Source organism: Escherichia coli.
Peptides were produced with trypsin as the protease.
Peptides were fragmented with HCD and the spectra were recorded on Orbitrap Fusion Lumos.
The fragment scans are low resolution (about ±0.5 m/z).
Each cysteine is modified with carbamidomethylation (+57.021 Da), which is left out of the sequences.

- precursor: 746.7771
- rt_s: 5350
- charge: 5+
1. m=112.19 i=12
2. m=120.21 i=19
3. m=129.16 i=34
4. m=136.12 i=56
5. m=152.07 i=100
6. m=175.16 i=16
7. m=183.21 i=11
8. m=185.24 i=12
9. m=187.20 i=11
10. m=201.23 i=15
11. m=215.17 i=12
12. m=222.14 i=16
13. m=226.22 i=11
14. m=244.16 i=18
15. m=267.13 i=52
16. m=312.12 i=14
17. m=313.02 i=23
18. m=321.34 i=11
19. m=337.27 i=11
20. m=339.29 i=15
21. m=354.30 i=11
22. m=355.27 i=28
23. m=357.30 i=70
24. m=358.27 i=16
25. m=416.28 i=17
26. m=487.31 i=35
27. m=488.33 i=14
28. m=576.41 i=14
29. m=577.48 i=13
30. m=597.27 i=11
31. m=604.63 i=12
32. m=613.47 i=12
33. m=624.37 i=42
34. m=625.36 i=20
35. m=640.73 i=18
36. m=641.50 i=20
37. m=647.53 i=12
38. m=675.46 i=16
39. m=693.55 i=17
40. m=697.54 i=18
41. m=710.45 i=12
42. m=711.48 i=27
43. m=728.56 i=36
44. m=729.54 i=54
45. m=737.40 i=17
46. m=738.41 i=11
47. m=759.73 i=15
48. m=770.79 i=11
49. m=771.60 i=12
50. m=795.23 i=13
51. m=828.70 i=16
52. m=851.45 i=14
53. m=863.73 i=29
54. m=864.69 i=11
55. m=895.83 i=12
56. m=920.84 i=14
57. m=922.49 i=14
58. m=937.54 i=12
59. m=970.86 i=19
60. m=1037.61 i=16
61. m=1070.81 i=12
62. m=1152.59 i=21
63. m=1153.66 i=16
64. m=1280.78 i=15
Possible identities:
1) MYQDLIRNELNEAAETLANFLKDDANIHAIQR: 99%
Monoisotopic mass: 3728.8581 Da
Matched intensity: 44%
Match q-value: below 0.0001
From protein: Phosphoheptose isomerase (gmhA, P63225)
Taxon: Escherichia coli
Fragment annotation:
120.21	F immonium
136.12	Y immonium
152.07	y2 2+
175.16	y1
244.16	y4 2+
267.13	a2
416.28	y3
487.31	y4
488.33	y4 iso1
624.37	y5
625.36	y5 iso1
647.53	y17 3+
697.54	y12 2+
737.40	y6
851.45	y7
922.49	y8
937.54	b16-H2O 2+ or y25 3+
970.86	y17 2+
1037.61	y9
1070.81	y19 2+
1152.59	y10
1153.66	y10 iso1
1280.78	y11 or b22-H2O 2+